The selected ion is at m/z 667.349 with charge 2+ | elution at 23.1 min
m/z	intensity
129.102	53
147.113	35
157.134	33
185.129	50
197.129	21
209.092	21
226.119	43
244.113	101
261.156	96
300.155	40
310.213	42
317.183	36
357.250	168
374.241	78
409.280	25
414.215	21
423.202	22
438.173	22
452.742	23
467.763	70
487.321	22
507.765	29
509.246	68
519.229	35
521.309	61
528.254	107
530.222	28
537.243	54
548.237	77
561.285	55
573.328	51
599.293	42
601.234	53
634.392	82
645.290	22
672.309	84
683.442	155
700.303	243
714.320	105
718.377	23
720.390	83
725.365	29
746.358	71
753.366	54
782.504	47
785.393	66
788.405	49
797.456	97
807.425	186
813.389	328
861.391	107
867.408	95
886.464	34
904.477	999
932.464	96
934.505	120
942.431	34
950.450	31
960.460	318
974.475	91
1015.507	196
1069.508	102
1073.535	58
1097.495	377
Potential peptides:
#1 VDGQHYLFLNK (very strong)
Modifications: none
Chemical formula: C62H92N16O17
Bond coverage: 7 of 10
Stretches of unproven order: V1-Q4
Ion assignments:
ion	m/z
b7	813.389
b8	960.460
b6	700.303
y7	934.505
y6	797.456
y2	261.156
a8	932.464
a6	672.309
y5	634.392
y3	374.241
y7^2+	467.763
a5	509.246
a7	785.393
y4	521.309
b9	1073.535
internal-HYLF	561.285
b5	537.243
y1-H2O	129.102
y1	147.113
b5-H2O	519.229
internal-DGQH	438.173
internal-HYL	414.215

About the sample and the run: Sample source (organism): Polytomella sp. SAG 198.80. The sample: strain: SAG 198.80; material: cells; medium: HAP medium with acetate (1 gC/L); time: exponential growth phase. Enzyme used for proteolysis: trypsin. Spectrometer: Q Exactive HF.